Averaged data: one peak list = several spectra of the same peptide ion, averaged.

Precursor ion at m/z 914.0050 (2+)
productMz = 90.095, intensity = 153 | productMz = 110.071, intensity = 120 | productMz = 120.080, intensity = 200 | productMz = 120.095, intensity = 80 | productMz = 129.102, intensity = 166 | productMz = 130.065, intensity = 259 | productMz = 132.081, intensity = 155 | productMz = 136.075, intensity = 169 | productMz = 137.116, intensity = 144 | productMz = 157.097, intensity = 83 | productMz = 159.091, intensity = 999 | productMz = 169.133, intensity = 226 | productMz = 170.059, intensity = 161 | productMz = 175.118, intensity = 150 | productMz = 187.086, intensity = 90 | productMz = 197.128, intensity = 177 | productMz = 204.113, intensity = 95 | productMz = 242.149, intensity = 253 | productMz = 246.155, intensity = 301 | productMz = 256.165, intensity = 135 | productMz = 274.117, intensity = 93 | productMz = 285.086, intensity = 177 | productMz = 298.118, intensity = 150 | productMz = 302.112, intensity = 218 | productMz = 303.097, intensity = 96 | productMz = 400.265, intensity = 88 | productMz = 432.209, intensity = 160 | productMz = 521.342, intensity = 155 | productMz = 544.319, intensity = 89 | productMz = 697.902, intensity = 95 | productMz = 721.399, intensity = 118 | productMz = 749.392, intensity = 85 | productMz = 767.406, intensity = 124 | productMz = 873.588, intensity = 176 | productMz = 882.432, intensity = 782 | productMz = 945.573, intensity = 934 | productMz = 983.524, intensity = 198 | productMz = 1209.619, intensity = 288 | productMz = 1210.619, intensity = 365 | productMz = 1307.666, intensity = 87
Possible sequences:
* AGIIR[Label:13C(6)15N(4)]PVLDPAR[Label:13C(6)15N(4)]DLWD, probability 90%
Elemental formula: C70[13C]12H131N15[15N]8O23
Bond coverage: 5 of 15
Species: Escherichia coli
Order not fixed by the main ion series: A1-I3, I4-R5, V7-D9, P10-D13, L14-D16
Annotated peaks:
productMz = 90.095, intensity = 153, annotation = unknown | productMz = 110.071, intensity = 120, annotation = unknown | productMz = 120.080, intensity = 200, annotation = unknown | productMz = 120.095, intensity = 80, annotation = unknown | productMz = 129.102, intensity = 166, annotation = unknown | productMz = 130.065, intensity = 259, annotation = unknown | productMz = 132.081, intensity = 155, annotation = unknown | productMz = 136.075, intensity = 169, annotation = unknown | productMz = 137.116, intensity = 144, annotation = unknown | productMz = 157.097, intensity = 83, annotation = unknown | productMz = 159.091, intensity = 999, annotation = imm. W | productMz = 169.133, intensity = 226, annotation = internal PV-CO | productMz = 170.059, intensity = 161, annotation = unknown | productMz = 175.118, intensity = 150, annotation = unknown | productMz = 187.086, intensity = 90, annotation = unknown | productMz = 197.128, intensity = 177, annotation = internal PV | productMz = 204.113, intensity = 95, annotation = unknown | productMz = 242.149, intensity = 253, annotation = b3 | productMz = 246.155, intensity = 301, annotation = unknown | productMz = 256.165, intensity = 135, annotation = unknown | productMz = 274.117, intensity = 93, annotation = unknown | productMz = 285.086, intensity = 177, annotation = unknown | productMz = 298.118, intensity = 150, annotation = unknown | productMz = 302.112, intensity = 218, annotation = y2-H2O | productMz = 303.097, intensity = 96, annotation = unknown | productMz = 400.265, intensity = 88, annotation = unknown | productMz = 432.209, intensity = 160, annotation = unknown | productMz = 521.342, intensity = 155, annotation = b5 | productMz = 544.319, intensity = 89, annotation = unknown | productMz = 697.902, intensity = 95, annotation = b13++ | productMz = 721.399, intensity = 118, annotation = unknown | productMz = 749.392, intensity = 85, annotation = internal PAR[Label:13C(6)15N(4)]DLW | productMz = 767.406, intensity = 124, annotation = unknown | productMz = 873.588, intensity = 176, annotation = unknown | productMz = 882.432, intensity = 782, annotation = y7 | productMz = 945.573, intensity = 934, annotation = b9 | productMz = 983.524, intensity = 198, annotation = unknown | productMz = 1209.619, intensity = 288, annotation = y10 | productMz = 1210.619, intensity = 365, annotation = y10 iso1 | productMz = 1307.666, intensity = 87, annotation = unknown

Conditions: Source organism: Escherichia coli. Peptides were fragmented with HCD.